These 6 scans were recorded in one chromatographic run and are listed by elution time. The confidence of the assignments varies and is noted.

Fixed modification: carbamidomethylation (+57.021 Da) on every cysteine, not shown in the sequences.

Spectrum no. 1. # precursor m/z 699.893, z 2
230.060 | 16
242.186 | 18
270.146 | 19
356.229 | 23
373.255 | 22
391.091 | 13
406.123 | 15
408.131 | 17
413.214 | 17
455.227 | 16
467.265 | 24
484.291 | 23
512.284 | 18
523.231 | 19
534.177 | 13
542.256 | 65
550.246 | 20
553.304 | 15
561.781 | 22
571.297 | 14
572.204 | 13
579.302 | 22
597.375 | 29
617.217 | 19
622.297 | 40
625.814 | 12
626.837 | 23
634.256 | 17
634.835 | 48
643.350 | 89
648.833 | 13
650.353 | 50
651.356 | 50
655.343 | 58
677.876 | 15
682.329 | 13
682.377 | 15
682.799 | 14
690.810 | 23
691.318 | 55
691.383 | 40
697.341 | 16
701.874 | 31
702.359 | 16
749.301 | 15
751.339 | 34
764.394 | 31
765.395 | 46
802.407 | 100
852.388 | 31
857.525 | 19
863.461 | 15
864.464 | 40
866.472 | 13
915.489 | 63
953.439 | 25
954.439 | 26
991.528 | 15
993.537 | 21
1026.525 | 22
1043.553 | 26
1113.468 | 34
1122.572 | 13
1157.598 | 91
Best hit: unassigned

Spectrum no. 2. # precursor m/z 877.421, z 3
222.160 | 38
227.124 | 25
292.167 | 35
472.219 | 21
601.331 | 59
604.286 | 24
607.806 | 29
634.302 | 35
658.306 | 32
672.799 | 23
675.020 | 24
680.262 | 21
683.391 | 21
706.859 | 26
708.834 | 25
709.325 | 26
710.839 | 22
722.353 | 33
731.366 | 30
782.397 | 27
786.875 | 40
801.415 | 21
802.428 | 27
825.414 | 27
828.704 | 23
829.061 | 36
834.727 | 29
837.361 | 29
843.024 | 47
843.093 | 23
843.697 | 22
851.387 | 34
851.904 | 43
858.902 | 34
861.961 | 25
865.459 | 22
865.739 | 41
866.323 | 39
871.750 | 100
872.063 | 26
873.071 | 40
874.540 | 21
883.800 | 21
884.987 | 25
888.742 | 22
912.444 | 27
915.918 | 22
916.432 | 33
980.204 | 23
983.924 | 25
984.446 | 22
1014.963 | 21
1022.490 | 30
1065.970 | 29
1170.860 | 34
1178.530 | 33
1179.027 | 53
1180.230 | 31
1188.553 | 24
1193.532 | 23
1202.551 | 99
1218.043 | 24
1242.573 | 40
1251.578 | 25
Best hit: KVTED(me)RPQNMTEEEQAEYYKK - 40%; KVTE(me)DRPQNMTEEEQAEYYKK - 25%; KVTEDR(me)PQNMTEEEQAEYYKK - 10%; KVTEDRPQNMTE(me)EEQAEYYKK - 5%
The fragments leave the site open.
Fragment annotation under the best match: 601.331 [y4], 709.325 [y11²⁺], 722.353 [b12²⁺], 786.875 [b13²⁺], 801.415 [y6], 834.727 [y20³⁺], 851.387 [b14²⁺], 871.750 [parent-NH3³⁺], 912.444 [y7-NH3], 1022.490 [y16²⁺], 1178.530 [b19²⁺], 1179.027 [b19²⁺ isotope], 1193.532 [y19-NH3²⁺], 1242.573 [b20²⁺], 1251.578 [y20²⁺]

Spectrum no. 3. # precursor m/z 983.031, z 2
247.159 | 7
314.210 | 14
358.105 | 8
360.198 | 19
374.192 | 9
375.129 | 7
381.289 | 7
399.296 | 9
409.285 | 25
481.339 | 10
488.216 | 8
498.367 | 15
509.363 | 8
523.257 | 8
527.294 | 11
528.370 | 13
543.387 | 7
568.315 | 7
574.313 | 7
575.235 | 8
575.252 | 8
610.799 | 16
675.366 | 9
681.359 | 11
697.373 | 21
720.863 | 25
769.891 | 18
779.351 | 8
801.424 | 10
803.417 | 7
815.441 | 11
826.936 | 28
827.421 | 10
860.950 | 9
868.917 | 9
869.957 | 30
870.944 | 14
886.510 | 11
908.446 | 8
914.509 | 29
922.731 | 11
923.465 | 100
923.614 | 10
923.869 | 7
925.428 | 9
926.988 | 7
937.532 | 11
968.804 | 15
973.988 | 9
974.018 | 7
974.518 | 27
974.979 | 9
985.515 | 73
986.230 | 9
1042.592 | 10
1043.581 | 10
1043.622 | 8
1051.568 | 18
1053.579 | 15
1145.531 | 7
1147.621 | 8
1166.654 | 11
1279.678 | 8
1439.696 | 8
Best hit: VITLVCDIKPEAH(ox)INAR - 70%
Fragment annotation: 314.210 [b3], 360.198 [y3], 409.285 [b4-H2O], 488.216 [internal LVCD], 574.313 [y10-NH3²⁺], 697.373 [y6], 769.891 [y13²⁺], 801.424 [b7], 886.510 [a8], 914.509 [b8], 923.465 [y8], 974.018 [parent-H2O²⁺], 974.518 [parent-NH3²⁺], 1042.592 [b9], 1051.568 [y9], 1147.621 [y10-NH3], 1279.678 [y11], 1439.696 [y12]

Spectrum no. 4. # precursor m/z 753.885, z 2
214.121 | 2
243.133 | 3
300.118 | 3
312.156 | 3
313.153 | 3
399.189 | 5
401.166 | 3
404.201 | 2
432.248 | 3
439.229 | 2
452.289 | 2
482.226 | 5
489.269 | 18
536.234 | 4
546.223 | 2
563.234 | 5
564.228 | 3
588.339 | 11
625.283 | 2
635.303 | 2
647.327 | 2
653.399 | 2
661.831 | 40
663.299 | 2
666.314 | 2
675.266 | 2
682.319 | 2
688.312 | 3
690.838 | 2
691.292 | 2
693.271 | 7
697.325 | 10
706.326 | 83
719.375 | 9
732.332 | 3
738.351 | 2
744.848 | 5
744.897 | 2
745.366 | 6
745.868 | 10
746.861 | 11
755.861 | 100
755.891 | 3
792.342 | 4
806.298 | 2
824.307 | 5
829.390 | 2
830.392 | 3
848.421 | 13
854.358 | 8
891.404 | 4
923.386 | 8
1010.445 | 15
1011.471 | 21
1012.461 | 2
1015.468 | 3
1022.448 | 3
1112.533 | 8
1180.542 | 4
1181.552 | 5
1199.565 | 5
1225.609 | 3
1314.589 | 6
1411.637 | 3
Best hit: no reliable match

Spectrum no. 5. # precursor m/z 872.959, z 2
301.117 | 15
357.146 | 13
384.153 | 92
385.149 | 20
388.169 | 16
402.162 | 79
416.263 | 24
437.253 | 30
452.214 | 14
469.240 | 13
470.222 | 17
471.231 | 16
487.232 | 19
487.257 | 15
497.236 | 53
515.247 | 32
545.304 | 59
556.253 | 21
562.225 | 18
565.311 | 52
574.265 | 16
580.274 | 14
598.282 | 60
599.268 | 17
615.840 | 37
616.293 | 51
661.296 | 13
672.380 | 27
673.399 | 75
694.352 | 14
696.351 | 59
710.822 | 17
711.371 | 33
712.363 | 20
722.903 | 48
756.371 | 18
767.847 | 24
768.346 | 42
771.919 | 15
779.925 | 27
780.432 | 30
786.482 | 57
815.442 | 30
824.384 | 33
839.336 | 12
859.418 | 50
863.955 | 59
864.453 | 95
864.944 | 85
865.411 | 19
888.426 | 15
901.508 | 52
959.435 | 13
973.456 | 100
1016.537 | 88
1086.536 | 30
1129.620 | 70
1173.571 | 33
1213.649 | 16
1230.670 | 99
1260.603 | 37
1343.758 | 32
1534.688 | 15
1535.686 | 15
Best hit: DANTLTLDDIKE(me)QVR - 50%; DANTLTLDDIKEQVR(me) - 35%
The fragments leave the site open.
Fragment annotation under the best match: 301.117 [b3], 384.153 [b4-H2O], 402.162 [b4], 497.236 [b5-H2O], 515.247 [b5], 545.304 [y4], 565.311 [y9²⁺], 598.282 [b6-H2O], 599.268 [b6-NH3], 615.840 [y10²⁺], 616.293 [b6], 672.380 [y11²⁺], 673.399 [y5], 711.371 [b7-H2O], 722.903 [y12²⁺], 779.925 [y13²⁺], 780.432 [y13²⁺ isotope], 786.482 [y6], 815.442 [y14²⁺], 863.955 [parent-H2O²⁺], 864.453 [parent-H2O²⁺ isotope], 901.508 [y7], 959.435 [b9], 1016.537 [y8], 1129.620 [y9], 1213.649 [y10-NH3], 1230.670 [y10], 1343.758 [y11]

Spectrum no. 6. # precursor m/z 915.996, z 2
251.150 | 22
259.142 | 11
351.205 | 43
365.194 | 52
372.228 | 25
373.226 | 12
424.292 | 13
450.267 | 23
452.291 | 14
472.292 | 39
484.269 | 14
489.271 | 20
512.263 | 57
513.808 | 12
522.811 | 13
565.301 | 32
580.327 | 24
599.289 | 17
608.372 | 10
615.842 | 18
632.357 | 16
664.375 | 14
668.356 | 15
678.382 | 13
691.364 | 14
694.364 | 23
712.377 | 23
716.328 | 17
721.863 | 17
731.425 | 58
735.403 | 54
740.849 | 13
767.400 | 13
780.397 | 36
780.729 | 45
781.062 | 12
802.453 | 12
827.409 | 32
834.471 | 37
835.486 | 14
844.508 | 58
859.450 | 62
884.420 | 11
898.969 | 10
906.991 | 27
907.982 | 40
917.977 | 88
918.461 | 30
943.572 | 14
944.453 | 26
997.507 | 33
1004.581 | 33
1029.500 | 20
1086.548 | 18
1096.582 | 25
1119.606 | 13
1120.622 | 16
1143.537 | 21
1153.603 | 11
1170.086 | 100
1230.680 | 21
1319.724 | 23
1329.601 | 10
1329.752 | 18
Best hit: not identified

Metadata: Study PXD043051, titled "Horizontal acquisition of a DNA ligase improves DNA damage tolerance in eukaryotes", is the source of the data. The sample originates from Adineta vaga. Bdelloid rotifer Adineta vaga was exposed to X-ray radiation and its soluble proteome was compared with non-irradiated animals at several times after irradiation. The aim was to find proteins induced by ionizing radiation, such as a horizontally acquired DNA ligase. Conditions of this sample: material: whole animal soluble protein extract. The peptides result from digestion with trypsin. Analysis was carried out on timsTOF Pro.